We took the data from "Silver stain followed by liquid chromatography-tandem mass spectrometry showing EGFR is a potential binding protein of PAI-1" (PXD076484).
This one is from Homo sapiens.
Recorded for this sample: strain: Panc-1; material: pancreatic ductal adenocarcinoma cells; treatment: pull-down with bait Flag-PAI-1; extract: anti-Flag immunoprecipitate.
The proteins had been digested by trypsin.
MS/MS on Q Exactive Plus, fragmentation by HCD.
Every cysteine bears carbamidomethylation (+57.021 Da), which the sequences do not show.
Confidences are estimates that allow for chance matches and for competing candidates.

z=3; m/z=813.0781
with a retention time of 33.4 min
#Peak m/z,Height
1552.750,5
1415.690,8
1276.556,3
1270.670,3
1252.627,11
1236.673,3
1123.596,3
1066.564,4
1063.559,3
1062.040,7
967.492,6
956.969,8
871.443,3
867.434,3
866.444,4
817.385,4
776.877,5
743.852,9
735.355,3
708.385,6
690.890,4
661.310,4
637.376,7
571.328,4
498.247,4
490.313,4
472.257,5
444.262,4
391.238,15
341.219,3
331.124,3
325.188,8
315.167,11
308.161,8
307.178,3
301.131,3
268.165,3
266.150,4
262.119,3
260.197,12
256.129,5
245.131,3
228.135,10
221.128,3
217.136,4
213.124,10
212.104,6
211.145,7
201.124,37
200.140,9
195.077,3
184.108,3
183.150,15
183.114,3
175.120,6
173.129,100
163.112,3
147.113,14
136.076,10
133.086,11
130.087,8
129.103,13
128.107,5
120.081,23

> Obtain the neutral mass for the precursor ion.
Computed: 2436.212 Da. Method: (m/z − 1.00728) × 3.

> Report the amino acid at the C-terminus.
K (lysine).

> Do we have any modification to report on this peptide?
Negative.

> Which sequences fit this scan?
SINPLGGFVHYGEVTNDFVMLK - very strong, 99%

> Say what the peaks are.
a2 173.129 | b2 201.124 | Imm-F 120.081 | y3 391.238 | internal PL-CO 183.150 | y1 147.113 | y1-H2O 129.103 | y2 260.197 | y11 1252.627 | b3 315.167 | Imm-Y 136.076 | internal IN 228.135 | internal IN-CO 200.140 | y17++ 956.969 | internal INP 325.188 | y1-NH3 130.087 | y12 1415.690 | internal PL 211.145 | y5 637.376 | y19++ 1062.040 | internal NP 212.104 | y8 967.492 | y13++ 776.877 | internal PLGGF 472.257 | y13 1552.750 | internal PLGGFV 571.328 | internal ML-CO 217.136 | y9 1066.564 | y7 866.444 | internal GGF 262.119 | internal HY 301.131 | internal PLG 268.165 | internal ML 245.131 | internal TND 331.124 | b2-H2O 183.114 | internal NP-CO 184.108

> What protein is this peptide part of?
Large ribosomal subunit protein uL3 (RPL3, P39023), residues 313 to 334.

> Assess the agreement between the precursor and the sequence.
m/z calculated: 813.0789. Resulting error: -0.9 ppm.

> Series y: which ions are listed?
y1, y2, y3, y5, y7, y8, y9, y11, y12, y13, y17 and y19.

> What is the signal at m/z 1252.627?
The identity of the m/z 1252.627 peak is y11: the last 11 residues (GEVTNDFVMLK), charge 1+.